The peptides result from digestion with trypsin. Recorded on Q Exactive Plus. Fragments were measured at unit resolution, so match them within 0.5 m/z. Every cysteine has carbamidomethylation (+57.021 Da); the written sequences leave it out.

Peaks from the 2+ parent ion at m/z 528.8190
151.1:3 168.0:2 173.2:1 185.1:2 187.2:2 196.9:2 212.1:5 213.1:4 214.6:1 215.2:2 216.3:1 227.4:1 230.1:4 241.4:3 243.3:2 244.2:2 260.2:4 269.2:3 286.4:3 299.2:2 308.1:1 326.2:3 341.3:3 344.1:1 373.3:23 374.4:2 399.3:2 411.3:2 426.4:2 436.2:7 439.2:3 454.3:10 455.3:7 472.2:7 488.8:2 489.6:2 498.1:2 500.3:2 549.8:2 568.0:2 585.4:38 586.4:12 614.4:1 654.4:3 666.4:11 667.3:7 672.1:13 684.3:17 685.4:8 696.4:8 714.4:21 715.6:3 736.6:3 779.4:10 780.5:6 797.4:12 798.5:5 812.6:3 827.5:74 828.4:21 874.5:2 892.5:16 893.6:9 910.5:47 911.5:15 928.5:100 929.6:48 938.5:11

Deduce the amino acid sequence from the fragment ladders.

The precursor at m/z 528.8190, charge 2+, has a neutral mass of 1055.623 Da.

Starting from water plus a proton (19.018), the y series reads from the C-terminus:
y2 260.2: +241.2 = a gap (could be K/Q + L/I, in either order)
y3 373.3: +113.1 = L/I
y5 585.4: +212.1 = a gap (could be D + P, or L/I + V, in either order)
y6 714.4: +129.0 = E
y7 827.5: +113.1 = L/I
y8 928.5: +101.0 = T
Mass difference, last y ion to MH+: 128.1 = K/Q

Reading the b ions from the N-terminus, with a proton (1.007) as the start:
b2 230.1: +229.1 = a gap (could be D + N, or K/Q + T, in either order)
b4 472.2: +242.1 = a gap (could be E + L/I, or K/Q + N, in either order)
b6 684.3: +212.1 = a gap (could be D + P, or L/I + V, in either order)
b7 797.4: +113.1 = L/I
b8 910.5: +113.1 = L/I
Interval from the last b ion to the full peptide (MH+ less H2O): 128.1 = K/Q

Partial sequence: (K/Q)TLE(212.1 Da)LL(K/Q). Any L could be I.

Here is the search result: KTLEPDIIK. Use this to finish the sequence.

212.1 = PD (calculated 212.080)
Its calculated mass is 1055.623 Da, and the precursor gives 1055.623.

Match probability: 0.99
Marked peaks: 212.1 [b2-H2O], 230.1 [b2], 260.2 [y2], 326.2 [b3-NH3], 373.3 [y3], 374.4 [y3 M+1], 454.3 [b4-H2O], 472.2 [b4], 585.4 [y5], 586.4 [y5 M+1], 666.4 [b6-H2O], 684.3 [b6], 685.4 [b6 M+1], 696.4 [y6-H2O], 714.4 [y6], 715.6 [y6 M+1], 779.4 [b7-H2O], 797.4 [b7], 798.5 [b7 M+1], 827.5 [y7], 828.4 [y7 M+1], 892.5 [b8-H2O], 893.6 [b8-H2O M+1], 910.5 [b8], 911.5 [b8 M+1], 928.5 [y8], 929.6 [y8 M+1]